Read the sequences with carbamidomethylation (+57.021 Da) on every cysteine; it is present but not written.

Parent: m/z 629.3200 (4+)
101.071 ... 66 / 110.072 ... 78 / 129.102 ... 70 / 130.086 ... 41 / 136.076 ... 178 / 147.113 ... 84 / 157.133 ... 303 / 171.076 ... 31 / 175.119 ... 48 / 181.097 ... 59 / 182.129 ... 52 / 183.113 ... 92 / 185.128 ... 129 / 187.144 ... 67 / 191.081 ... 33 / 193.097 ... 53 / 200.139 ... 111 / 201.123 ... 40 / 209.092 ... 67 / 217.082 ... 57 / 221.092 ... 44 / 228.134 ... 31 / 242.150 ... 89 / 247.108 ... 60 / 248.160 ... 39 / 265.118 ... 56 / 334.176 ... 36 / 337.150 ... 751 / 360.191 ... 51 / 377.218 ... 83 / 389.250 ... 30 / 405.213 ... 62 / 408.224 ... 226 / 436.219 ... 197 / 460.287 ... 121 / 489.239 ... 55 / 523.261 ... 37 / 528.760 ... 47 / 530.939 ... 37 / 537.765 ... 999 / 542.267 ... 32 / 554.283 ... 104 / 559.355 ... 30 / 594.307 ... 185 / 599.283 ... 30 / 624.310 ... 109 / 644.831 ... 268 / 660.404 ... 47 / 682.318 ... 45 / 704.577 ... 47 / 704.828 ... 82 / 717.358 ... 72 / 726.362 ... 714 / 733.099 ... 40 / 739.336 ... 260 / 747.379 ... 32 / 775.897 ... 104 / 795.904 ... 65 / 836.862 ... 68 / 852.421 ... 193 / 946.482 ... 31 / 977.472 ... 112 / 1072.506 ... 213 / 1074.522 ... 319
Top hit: [Carbamyl]-KGQPREPQVYTLPPSREEMTK
Match confidence: highly likely
Modified residues: carbamylation on the N-terminus | Calculated mass: 2513.2697 Da | Bonds covered: 8 of 20 | Observed mass: 2513.251 Da
Explained peaks: 101.071: imm Q, 129.102: y1-H2O, 130.086: y1-NH3, 136.076: imm Y, 147.113: y1, 181.097: y3-H2O^2+, 200.139: int QV-CO, 228.134: int QV, 247.108: int YT-H2O, 248.160: y2, 265.118: int YT, 489.239: y8^2+, 528.760: y9-H2O^2+, 537.765: y9^2+, 594.307: y10^2+, 644.831: y11^2+, 717.358: y12-H2O^2+, 726.362: y12^2+, 775.897: y13^2+, 946.482: b8-H2O, 977.472: y8, 1074.522: y9

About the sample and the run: The sample is from Homo sapiens. The sample: material: blood plasma; clinical group: obesity; extract: undepleted plasma digest. For these spectra the fragmentation method was HCD.